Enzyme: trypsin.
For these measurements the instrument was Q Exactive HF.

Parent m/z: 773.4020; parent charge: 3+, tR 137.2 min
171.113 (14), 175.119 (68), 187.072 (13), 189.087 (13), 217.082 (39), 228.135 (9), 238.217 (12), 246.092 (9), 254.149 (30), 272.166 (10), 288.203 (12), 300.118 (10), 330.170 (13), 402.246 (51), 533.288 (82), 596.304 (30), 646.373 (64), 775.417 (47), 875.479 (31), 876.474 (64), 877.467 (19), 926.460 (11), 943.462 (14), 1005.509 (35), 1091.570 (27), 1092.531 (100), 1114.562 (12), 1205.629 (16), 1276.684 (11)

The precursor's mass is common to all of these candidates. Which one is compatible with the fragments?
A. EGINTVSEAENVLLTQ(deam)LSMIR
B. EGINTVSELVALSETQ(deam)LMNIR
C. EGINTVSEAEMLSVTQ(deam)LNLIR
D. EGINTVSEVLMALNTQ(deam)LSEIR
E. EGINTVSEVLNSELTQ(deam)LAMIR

EGINTVSELVALSETQ(deam)LMNIR, option B.

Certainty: 0.99
What each peak is: 171.113 = int. GI, 175.119 = y_1, 187.072 = b_2, 189.087 = int. SE-CO, 217.082 = int. SE, 228.135 = int. IN, 246.092 = int. MN, 272.166 = a_3, 288.203 = y_2, 402.246 = y_3, 533.288 = y_4, 596.304 = b_6-H2O, 646.373 = y_5, 775.417 = y_6, 876.474 = y_7, 926.460 = b_9-NH3, 943.462 = b_9, 1005.509 = y_8, 1092.531 = y_9, 1205.629 = y_10